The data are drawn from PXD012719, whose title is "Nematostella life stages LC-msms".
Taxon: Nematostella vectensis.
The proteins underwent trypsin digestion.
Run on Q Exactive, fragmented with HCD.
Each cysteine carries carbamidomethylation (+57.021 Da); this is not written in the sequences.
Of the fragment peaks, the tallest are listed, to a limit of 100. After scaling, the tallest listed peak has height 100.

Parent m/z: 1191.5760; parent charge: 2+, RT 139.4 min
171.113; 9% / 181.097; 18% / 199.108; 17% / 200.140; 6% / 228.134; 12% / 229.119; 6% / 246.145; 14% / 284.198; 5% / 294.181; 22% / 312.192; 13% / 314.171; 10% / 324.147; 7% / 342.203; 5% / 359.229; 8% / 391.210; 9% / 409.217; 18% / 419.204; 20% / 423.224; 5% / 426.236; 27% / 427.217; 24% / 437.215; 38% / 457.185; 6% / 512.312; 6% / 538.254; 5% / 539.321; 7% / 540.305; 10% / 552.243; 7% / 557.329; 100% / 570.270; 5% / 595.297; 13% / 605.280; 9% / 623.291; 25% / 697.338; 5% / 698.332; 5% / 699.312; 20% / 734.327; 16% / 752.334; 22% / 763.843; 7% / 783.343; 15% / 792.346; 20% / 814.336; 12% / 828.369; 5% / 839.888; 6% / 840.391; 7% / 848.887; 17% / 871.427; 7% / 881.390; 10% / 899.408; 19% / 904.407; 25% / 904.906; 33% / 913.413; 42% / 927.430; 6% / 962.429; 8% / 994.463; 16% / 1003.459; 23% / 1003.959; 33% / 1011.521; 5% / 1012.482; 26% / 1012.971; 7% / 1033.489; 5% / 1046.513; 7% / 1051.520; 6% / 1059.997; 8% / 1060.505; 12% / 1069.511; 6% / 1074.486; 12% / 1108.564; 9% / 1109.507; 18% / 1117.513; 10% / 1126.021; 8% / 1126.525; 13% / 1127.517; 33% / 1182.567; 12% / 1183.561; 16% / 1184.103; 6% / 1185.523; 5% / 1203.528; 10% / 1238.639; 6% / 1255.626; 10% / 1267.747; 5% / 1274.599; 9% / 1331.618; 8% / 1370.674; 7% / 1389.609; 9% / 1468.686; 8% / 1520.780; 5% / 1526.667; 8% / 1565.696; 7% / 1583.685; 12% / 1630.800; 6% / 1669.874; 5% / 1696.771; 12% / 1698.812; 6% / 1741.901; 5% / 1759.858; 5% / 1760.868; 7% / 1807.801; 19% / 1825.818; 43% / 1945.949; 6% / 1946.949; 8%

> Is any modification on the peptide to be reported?
No modification to report.

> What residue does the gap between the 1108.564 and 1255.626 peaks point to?
That is a gap of 147.062, so it matches phenylalanine (F) (residue mass 147.068).

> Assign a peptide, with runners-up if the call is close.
{"EGIHWEFIDFGHDLEPTINL": "very strong"}

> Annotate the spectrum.
557.33 → y5
1825.82 → b15
913.41 → b15^2+
437.22 → b4
904.91 → b15-18^2+ isotope
1003.96 → b17-18^2+ isotope
1127.52 → b9
426.24 → int(PTIN)
1012.48 → b8
623.29 → b5
904.41 → b15-18^2+
1003.46 → b17-18^2+
294.18 → int(PTI-18)
752.33 → b6
419.20 → b4-18
792.35 → b13^2+
899.41 → b7
1807.80 → b15-18
181.10 → int(PT-18)
409.22 → a4
1109.51 → b9-18
848.89 → b14^2+
199.11 → int(PT)
994.46 → b8-18
734.33 → b6-18
783.34 → b13-18^2+
246.15 → y2
1126.53 → b19^2+ isotope
312.19 → int(PTI)
595.30 → a5
1583.69 → b13
228.13 → y2-18
1696.77 → b14
1060.51 → b18-18^2+ isotope
1182.57 → parent-18^2+
1255.63 → y11
1117.51 → b19-17^2+
881.39 → b7-18
540.31 → y5-17
605.28 → b5-18
1274.60 → b10
1108.56 → y10
171.11 → int(GI)
1126.02 → b19^2+
1060.00 → b18-18^2+
1468.69 → b12
359.23 → y3
1946.95 → y16 isotope
1331.62 → b11
324.15 → int(HW)
1370.67 → y12
1565.70 → b13-18
840.39 → b14-18^2+ isotope
539.32 → y5-18
1760.87 → y15 isotope
871.43 → y15-18^2+
229.12 → y2-17
457.19 → int(DFGH)
1630.80 → y14
839.89 → b14-18^2+
1945.95 → y16
1759.86 → y15
342.20 → y3-17
1033.49 → y17-17^2+

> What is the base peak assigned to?
Peak at m/z 557.329, assigned y5: the last 5 residues (PTINL), charge 1+.

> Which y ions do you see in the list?
y2, y3, y5, y10, y11, y12, y14, y15 and y16.